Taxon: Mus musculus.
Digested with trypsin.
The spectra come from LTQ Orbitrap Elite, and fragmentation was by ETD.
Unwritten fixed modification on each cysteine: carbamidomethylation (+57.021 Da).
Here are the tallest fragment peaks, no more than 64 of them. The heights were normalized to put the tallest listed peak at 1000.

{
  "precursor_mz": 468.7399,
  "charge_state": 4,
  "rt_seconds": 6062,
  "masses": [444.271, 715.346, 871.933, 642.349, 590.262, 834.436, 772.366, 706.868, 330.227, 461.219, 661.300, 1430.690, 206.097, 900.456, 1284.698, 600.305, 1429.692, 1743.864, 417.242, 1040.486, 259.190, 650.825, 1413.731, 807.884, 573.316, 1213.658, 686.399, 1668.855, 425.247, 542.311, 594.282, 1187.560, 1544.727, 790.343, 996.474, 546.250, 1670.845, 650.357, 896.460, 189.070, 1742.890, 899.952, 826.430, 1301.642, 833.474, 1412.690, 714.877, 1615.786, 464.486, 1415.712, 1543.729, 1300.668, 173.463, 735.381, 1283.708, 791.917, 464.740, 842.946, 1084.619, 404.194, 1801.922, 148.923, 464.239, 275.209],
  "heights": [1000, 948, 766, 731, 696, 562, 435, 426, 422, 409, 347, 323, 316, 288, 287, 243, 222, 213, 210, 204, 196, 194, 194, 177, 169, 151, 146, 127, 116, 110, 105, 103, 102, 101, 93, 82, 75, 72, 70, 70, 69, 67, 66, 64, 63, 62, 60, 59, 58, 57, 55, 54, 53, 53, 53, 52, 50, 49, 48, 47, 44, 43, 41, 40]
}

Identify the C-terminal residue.
Lysine, written K.

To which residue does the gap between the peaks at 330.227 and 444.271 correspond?
The match is asparagine (N): gap 114.044, residue mass 114.043.

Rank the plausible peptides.
1) GMTPGEAEIHFLENAKK | high, 99%

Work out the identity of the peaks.
206.097 is c_2 | 259.190 is z_2 | 275.209 is y_2 | 330.227 is z_3 | 404.194 is c_4 | 417.242 is z_7^2 | 444.271 is z_4 | 461.219 is c_5 | 542.311 is z_9^2 | 573.316 is z_5 | 590.262 is c_6 | 594.282 is c_11^2 | 600.305 is z_16^3 | 642.349 is z_11^2 | 650.825 is c_12^2 | 661.300 is c_7 | 686.399 is z_6 | 706.868 is z_12^2 | 715.346 is c_13^2 | 735.381 is z_13^2 | 772.366 is c_14^2 | 790.343 is c_8 | 807.884 is c_15^2 | 833.474 is z_7 | 834.436 is z_15^2 | 871.933 is c_16^2 | 899.952 is z_16^2 | 1040.486 is c_10 | 1084.619 is z_9+H | 1187.560 is c_11 | 1213.658 is z_10+H | 1284.698 is z_11+H | 1429.692 is c_13 | 1430.690 is c_13 M+1 | 1543.729 is c_14 | 1544.727 is c_14 M+1